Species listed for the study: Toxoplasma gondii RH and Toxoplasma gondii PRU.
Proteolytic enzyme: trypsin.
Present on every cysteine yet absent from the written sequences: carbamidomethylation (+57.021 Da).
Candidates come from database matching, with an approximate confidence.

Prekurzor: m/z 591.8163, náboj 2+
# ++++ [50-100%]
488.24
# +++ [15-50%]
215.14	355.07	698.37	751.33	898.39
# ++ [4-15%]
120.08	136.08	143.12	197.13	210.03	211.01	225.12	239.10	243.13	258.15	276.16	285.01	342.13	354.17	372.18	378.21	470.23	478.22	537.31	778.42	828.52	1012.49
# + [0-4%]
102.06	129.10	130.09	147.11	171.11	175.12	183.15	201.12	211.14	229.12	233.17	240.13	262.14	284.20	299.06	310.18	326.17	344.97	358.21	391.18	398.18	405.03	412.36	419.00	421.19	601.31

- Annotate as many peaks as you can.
  147.11 y1 +K, 276.16 y2 +E, 391.18 y3 +D, 488.24 y4 +P, 601.31 y5 +I, 698.37 y6 +P, 243.13 b2 +EI, 372.18 b3 +E, 129.10 y1-H2O, 130.09 y1-NH3, 258.15 y2-H2O, 470.23 y4-H2O, 225.12 b2-H2O, 354.17 b3-H2O, 102.06 a1, 215.14 a2, 183.15 IP-CO internal, 211.14 IP internal, 326.17 IPD internal, 342.13 PDE internal

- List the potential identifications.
  EIEIPIPDEK
Chance of being right: 99%

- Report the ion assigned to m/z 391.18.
  Identity of m/z 391.18: y3 - the last 3 residues (DEK), charge 1+.

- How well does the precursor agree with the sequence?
  m/z (calc) = 591.8163; error = +0.1 ppm.

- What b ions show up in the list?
  b2 and b3.